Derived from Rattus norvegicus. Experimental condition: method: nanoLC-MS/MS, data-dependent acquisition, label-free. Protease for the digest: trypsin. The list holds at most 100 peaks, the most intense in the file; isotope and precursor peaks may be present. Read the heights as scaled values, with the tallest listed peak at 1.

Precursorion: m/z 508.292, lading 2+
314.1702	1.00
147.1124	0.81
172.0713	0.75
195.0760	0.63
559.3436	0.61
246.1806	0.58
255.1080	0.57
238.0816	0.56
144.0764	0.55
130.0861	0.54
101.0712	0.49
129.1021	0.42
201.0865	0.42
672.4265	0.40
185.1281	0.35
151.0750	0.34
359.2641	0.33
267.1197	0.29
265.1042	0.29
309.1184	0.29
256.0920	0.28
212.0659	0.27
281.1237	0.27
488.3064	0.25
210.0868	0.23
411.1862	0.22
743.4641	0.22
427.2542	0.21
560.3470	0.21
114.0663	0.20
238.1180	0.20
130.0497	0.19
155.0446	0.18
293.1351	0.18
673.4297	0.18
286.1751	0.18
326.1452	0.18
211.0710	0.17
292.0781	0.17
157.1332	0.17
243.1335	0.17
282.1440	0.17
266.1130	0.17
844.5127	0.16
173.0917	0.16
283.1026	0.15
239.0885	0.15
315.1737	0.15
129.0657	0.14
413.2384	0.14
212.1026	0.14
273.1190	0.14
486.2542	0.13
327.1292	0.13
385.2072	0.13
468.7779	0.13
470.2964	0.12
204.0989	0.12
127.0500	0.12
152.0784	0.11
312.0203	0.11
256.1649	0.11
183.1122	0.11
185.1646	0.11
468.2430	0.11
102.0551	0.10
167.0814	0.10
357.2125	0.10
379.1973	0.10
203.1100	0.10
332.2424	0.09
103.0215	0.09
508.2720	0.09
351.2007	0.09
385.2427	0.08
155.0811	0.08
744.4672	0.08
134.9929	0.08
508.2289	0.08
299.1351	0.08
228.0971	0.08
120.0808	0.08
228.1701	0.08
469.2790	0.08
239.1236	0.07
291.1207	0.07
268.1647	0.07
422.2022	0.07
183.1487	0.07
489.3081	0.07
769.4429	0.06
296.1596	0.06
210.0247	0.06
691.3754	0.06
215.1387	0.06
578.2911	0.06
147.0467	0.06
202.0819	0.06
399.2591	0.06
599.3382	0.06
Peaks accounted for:
y1 +K: 147.1124
y2 +V: 246.1806
y3 +L: 359.2641
y4 +E: 488.3064
y5 +A: 559.3436
y6 +L: 672.4265
y7 +A: 743.4641
y8 +T: 844.5127
b1 +(+43.01)-Q: 172.0713
b2 +T: 273.1190
y1-H2O: 129.1021
y1-NH3: 130.0861
y2-H2O: 228.1701
y4-H2O: 470.2964
b2-H2O: 255.1080
b2-NH3: 256.0920
b3-H2O: 326.1452
b3-NH3: 327.1292
a1: 144.0764
ALA internal: 256.1649
TAL-H2O internal: 268.1647
TAL internal: 286.1751
LAE-H2O internal: 296.1596
LAE internal: 314.1702
TALA internal: 357.2125
ALAE internal: 385.2072
AELV internal: 413.2384
LAEL internal: 427.2542
imm. Q: 101.0712
imm. E: 102.0551
LAE internal isotope: 315.1737
y4 isotope: 489.3081
y5 isotope: 560.3470
y6 isotope: 673.4297
y7 isotope: 744.4672
First choice: (+43.01)-QTALAELVK - 0.90
Modified residues: carbamylation on the N-terminus; Molecular formula: C44H78N12O15; Calculated mass: 1014.5710 Da; Intensity explained: 51%; Cleavages seen: 8 of 8; Protein: Albumin (Alb, P02770); Protein positions: 550-558; Residues whose order the peaks leave open: none